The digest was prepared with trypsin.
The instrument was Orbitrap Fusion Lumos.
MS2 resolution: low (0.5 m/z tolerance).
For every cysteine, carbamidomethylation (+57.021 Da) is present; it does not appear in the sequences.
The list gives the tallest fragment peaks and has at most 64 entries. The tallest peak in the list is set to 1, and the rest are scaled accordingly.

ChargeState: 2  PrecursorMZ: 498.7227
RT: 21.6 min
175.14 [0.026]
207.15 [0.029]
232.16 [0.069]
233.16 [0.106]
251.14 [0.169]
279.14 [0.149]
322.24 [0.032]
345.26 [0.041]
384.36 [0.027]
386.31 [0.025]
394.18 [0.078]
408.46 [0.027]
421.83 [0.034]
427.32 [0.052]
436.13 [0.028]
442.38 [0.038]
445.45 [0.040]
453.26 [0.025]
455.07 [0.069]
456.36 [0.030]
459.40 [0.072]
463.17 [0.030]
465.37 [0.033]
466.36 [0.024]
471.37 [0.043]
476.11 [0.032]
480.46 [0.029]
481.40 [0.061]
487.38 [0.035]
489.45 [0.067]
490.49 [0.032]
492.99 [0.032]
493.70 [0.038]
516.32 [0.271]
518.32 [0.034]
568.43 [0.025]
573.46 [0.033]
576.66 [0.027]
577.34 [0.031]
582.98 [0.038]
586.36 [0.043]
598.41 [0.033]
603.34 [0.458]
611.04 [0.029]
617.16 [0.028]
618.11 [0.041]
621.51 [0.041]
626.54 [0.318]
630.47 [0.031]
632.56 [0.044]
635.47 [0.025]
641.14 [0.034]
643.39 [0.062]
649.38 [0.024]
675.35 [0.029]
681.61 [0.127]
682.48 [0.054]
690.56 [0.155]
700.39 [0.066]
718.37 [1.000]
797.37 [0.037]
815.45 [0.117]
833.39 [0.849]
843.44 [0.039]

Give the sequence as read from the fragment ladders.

For the precursor at m/z 498.7227 in charge state 2+, the neutral mass is 995.431 Da.

The y series goes from the C-terminus, and its starting value is water plus a proton (19.018):
y1 175.14: +156.12 = R
y2 232.16: +57.02 = G
y3 345.26: +113.10 = L/I
y5 516.32: +171.06 = a gap that may be G + N (this step gives no order)
y6 603.34: +87.02 = S
y7 718.37: +115.03 = D
y8 833.39: +115.02 = D
Beyond the last y ion, up to the whole peptide (MH+): 163.05 = Y

b series, N-terminal residue first, counted from a proton (1.007):
b2 279.14: +278.13 = a gap that may be D + Y, or F + M, or M + M(+15.99) (this step gives no order)
b3 394.18: +115.04 = D

Result: YDDS{171.06}LGR, incomplete where a mass is shown. Leu and Ile weigh the same, so both are written L.

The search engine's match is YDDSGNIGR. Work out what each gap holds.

The gap of 171.06 is GN, calculated 171.064.
The peptide's calculated mass is 995.431 Da.

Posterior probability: 99%
Fragment ions:
175.14 → y1
232.16 → y2
251.14 → a2
279.14 → b2
345.26 → y3
394.18 → b3
463.17 → b4-H2O
516.32 → y5
586.36 → y6-NH3
603.34 → y6
700.39 → y7-H2O
718.37 → y7
815.45 → y8-H2O
833.39 → y8